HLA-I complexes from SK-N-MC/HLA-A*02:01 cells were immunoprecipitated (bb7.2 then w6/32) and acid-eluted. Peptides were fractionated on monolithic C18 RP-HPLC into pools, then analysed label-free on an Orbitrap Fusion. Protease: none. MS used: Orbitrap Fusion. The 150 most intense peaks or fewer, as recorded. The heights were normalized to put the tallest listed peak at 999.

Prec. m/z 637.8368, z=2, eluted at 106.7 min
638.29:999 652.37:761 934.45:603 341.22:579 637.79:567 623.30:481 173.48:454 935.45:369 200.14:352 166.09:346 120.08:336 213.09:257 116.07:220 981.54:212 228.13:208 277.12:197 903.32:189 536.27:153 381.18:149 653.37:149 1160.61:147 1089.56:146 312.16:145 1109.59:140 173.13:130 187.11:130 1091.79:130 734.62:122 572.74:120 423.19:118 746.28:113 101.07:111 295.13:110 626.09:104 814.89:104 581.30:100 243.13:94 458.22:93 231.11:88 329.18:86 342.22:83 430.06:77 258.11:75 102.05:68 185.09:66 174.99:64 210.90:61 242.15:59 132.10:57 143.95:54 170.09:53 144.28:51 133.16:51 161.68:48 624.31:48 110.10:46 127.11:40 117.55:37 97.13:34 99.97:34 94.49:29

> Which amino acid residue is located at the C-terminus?
Phenylalanine, written F.

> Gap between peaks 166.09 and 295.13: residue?
The gap is 129.04, which matches glutamate (E), residue mass 129.04.

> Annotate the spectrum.
166.09 y1 +F | 295.13 y2 +E | 423.19 y3 +Q | 536.27 y4 +L | 623.30 y5 +S | 934.45 y8 +PDV | 228.13 b2 +NL | 341.22 b3 +L | 652.37 b6 +PDV | 1109.59 b10 | 277.12 y2-H2O | 200.14 a2 | 185.09 int PD-CO | 187.11 int VS | 213.09 int PD | 242.15 int LQ | 258.11 int QE | 312.16 int PDV | 329.18 int SLQ | 458.22 int SLQE | 101.07 Imm-Q | 102.05 Imm-E | 120.08 Imm-F | 342.22 b3 isotope | 624.31 y5 isotope | 653.37 b6 isotope | 935.45 y8 isotope

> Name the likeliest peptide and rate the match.
NLLPDVSLQEF
Confidence: very high

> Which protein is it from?
26S proteasome non-ATPase regulatory subunit 7 (PSMD7, P51665), residues 235 to 245.

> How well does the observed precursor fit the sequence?
Compared with the calculated m/z (637.8350), the error amounts to +2.8 ppm.

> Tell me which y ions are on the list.
y1, y2, y3, y4, y5 and y8.

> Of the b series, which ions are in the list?
b2, b3, b6 and b10.